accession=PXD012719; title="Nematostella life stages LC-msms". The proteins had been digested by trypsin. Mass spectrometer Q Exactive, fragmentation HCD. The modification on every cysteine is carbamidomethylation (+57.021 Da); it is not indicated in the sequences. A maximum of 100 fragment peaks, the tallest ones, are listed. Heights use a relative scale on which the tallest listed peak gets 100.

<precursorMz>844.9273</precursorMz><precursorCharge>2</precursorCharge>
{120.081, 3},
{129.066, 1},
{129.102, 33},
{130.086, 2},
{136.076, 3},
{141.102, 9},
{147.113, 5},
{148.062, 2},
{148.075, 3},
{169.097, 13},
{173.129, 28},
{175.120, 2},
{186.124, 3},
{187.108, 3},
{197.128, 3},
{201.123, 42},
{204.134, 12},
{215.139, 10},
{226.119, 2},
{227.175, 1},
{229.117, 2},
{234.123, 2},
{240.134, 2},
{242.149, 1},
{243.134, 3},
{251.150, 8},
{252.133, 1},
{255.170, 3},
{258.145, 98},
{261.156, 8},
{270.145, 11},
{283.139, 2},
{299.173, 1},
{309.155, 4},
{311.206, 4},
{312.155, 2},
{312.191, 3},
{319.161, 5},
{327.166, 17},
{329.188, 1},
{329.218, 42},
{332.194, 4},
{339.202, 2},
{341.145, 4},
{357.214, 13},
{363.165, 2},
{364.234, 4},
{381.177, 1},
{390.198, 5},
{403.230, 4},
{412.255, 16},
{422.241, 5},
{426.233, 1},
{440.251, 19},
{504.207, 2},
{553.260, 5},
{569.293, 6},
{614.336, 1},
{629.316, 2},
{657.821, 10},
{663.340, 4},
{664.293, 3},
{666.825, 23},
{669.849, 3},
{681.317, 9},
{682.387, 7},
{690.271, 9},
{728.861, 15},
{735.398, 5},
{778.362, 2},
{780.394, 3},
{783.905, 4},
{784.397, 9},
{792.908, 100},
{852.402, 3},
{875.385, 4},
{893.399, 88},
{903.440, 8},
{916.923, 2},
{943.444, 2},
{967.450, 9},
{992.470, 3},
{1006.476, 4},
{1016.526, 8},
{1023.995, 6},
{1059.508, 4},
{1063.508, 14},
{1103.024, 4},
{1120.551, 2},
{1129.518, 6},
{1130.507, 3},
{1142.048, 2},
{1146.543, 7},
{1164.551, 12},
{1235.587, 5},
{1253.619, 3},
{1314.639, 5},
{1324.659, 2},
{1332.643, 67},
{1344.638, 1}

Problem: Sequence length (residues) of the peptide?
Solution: It has 17 residues.

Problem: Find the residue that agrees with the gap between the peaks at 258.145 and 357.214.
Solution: Gap of 99.069 observed, consistent with residue mass 99.068 for valine (V).

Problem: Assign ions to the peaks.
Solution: 129.102: y1-H2O | 130.086: y1-NH3 | 136.076: Imm-Y | 141.102: internal PA-CO | 147.113: y1 | 169.097: internal PA | 173.129: a2 | 186.124: y2-H2O | 187.108: y2-NH3 | 197.128: internal VP | 201.123: b2 | 204.134: y2 | 240.134: b3-H2O | 252.133: internal PAT-H2O | 258.145: b3 | 270.145: internal PAT | 319.161: y3 | 327.166: internal PATG | 329.218: a4 | 339.202: b4-H2O | 341.145: internal PDQ | 357.214: b4 | 363.165: internal QYA | 390.198: y4 | 440.251: internal PATGI | 504.207: internal PDQY | 553.260: y5 | 657.821: y13-H2O²⁺ | 664.293: y6-NH3 | 666.825: y13²⁺ | 681.317: y6 | 690.271: internal PDQYAD | 875.385: y8-H2O | 893.399: y8 | 1006.476: y9 | 1063.508: y10 | 1146.543: y11-H2O | 1164.551: y11 | 1235.587: y12 | 1314.639: y13-H2O | 1332.643: y13

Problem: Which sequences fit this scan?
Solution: SLGVPATGIPDQYADGK, probability 0.99

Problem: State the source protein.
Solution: Glycine N-methyltransferase (NEMVEDRAFT_v1g173936, A7SSQ7), residues 9 to 25.